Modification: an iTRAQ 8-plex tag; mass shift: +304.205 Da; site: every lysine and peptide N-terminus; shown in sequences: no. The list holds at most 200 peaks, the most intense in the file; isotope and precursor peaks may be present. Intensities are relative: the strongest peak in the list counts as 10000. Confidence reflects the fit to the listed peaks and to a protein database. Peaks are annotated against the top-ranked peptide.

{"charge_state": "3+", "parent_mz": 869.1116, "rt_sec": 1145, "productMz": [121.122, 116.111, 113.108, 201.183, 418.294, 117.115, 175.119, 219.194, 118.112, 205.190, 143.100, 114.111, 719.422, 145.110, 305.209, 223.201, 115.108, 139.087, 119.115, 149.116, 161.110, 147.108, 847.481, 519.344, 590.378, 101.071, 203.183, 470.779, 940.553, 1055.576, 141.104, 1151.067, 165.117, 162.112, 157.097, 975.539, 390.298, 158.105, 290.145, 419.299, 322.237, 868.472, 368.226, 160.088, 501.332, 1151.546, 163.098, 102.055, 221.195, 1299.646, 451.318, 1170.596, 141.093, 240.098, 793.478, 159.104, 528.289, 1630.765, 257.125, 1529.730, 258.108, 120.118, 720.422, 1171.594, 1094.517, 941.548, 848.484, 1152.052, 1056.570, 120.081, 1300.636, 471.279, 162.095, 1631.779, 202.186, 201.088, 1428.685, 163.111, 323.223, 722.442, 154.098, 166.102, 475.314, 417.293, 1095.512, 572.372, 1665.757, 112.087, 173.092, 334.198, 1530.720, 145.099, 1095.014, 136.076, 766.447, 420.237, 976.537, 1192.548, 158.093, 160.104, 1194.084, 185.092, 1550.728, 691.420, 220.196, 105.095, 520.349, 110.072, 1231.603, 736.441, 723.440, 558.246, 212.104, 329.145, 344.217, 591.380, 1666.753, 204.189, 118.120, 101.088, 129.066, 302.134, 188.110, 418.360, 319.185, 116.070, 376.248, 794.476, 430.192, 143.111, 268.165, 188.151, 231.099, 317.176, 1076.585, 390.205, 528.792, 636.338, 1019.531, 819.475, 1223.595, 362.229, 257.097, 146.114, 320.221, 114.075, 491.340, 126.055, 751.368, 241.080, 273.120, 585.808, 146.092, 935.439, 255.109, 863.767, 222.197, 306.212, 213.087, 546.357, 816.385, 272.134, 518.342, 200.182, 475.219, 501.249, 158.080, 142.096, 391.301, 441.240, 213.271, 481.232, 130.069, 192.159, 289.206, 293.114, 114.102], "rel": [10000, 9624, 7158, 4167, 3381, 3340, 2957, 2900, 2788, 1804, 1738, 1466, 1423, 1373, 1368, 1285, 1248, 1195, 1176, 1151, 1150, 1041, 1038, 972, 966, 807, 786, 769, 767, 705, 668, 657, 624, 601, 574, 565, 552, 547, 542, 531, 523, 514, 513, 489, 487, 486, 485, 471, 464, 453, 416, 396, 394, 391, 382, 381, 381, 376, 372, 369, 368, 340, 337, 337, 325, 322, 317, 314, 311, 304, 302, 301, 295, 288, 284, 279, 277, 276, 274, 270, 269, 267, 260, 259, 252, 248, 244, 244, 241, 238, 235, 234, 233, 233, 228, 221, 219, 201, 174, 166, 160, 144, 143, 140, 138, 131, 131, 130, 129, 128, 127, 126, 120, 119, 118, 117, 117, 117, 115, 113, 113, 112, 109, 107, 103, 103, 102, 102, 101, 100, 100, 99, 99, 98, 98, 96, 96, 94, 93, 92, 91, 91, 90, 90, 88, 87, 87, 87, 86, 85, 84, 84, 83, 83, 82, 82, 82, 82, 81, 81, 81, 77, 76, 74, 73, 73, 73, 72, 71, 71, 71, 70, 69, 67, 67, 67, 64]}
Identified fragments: reporter at 121.122 | reporter at 116.111 | reporter at 113.108 | b1 at 418.294 | reporter at 117.115 | y1 at 175.119 | reporter at 118.112 | reporter at 114.111 | b4 at 719.422 | tag ion at 305.209 | reporter at 115.108 | reporter at 119.115 | b5 at 847.481 | b2 at 519.344 | b3 at 590.378 | Imm-Q at 101.071 | y5 2+ at 470.779 | y5 at 940.553 | y6 at 1055.576 | b6 at 975.539 | a1 at 390.298 | y2 at 290.145 | b1 13C at 419.299 | b2-H2O at 501.332 | Imm-E at 102.055 | y8 at 1299.646 | y7 at 1170.596 | y4 at 793.478 | y6 2+ at 528.289 | y11 at 1630.765 | y10 at 1529.730 | reporter at 120.118 | b4 13C at 720.422 | y7 13C at 1171.594 | y16 2+ at 1094.517 | y5 13C at 941.548 | b5 13C at 848.484 | y6 13C at 1056.570 | y5 2+ 13C at 471.279 | y11 13C at 1631.779 | y9 at 1428.685 | y3 at 722.442 | y16 2+ 13C2 at 1095.512 | b3-H2O at 572.372 | b12 at 1665.757 | Imm-R-NH3 at 112.087 | y16 2+ 13C at 1095.014 | b6 13C at 976.537 | y1-NH3 at 158.093 | b11 at 1550.728 | b2 13C at 520.349 | y3 13C at 723.440 | internal-AEQ at 329.145 | b3 13C at 591.380 | b12 13C at 1666.753 | reporter at 118.120 | internal-TAE at 302.134 | y4 13C at 794.476 | internal-TAEQ at 430.192 | b7 at 1076.585 | y6 2+ 13C at 528.792 | a2 at 491.340 | y2-NH3 at 273.120 | y7 2+ at 585.808 | y13-NH3 2+ at 935.439 | tag ion 13C at 306.212 | y2-H2O at 272.134 | a1 13C at 391.301 | reporter at 114.102
Proposed peptide: LTAEQQTTEEDDFAKDR
Conf.: very strong
Mods: only the fixed ones
Calculated mass: 2604.3129 Da
Precursor error: +0.0 ppm
Intensity explained: 62%
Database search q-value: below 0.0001
Protein match: Aspartate--tRNA ligase, cytoplasmic (A0A3Q1FG45)
Residues: 42-58
Taxon: Acanthochromis polyacanthus
Precursor neutral mass: 2604.313 Da
Order taken from the database: none

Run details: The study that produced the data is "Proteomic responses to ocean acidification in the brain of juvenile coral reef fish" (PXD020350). Sample organism: Acanthochromis polyacanthus. Sample details: material: whole brain; time: juvenile, 5 weeks old; extract: protein, tryptic peptides, SCX fractionated; mixed channels: control and elevated CO2 (short-term, long-term, inter-generational) for sensitive and tolerant parental phenotypes. The digestion used trypsin. The instrument in this experiment was Q Exactive HF.